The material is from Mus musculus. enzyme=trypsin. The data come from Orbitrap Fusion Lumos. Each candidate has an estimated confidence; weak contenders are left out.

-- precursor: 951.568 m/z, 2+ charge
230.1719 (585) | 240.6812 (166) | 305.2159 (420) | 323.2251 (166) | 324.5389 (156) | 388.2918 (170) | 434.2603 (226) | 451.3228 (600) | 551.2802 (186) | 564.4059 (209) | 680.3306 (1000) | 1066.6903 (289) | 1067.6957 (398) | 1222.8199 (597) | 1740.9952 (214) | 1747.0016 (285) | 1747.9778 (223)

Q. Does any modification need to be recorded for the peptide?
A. Yes, modified as follows: a TMTpro tag on the N-terminus, a TMTpro tag on K6 and a TMTpro tag on K8.

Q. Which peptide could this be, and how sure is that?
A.
  (+304.21)-EMDPEK(+304.21)LK(+304.21) | very high, 98%

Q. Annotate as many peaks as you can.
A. 451.3228 y1, 564.4059 y2, 1222.8199 y5, 434.2603 b1, 680.3306 b3, 305.2159 whole tag